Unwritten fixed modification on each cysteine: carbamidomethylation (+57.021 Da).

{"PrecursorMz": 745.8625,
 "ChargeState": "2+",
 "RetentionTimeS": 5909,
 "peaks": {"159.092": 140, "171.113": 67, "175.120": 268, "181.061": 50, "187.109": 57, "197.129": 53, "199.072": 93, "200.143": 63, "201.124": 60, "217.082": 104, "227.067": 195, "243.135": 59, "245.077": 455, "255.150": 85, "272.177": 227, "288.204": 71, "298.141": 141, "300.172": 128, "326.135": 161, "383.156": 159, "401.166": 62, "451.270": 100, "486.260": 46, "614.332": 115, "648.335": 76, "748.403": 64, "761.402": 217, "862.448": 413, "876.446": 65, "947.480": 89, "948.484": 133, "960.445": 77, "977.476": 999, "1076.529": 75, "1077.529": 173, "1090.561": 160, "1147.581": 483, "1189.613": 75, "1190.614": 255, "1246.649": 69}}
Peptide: EDVGLN(+0.98)TFYYLR 0.99
Mods: deamidation on N6
Elemental formula: C69H99N15O22
Calculated monoisotopic mass: 1489.7089 Da
Protein: Arylphorin subunit alpha (A0A8R2C8Y4)
Position in protein: 239-250
Taxon: Bombyx mori
Order not shown by the fragments: E1-D2
Marked peaks: 171.113: internal GL, 175.120: y1+, 217.082: a2+, 227.067: b2-H2O+, 245.077: b2+, 288.204: y2+, 326.135: b3-H2O+, 383.156: b4-H2O+, 401.166: b4+, 451.270: y3+, 614.332: y4+, 761.402: y5+, 862.448: y6+, 960.445: y7-NH3+, 977.476: y7+, 1090.561: y8+, 1147.581: y9+, 1246.649: y10+

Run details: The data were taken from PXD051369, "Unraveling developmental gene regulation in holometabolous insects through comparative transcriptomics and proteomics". The sample originates from Bombyx mori. Sample conditions: material: whole animal; time: pupa, day 3 post-pupation; stage: pupa. The peptides come from proteins digested with trypsin. Instrument: Orbitrap Exploris 480 (fragmentation by HCD).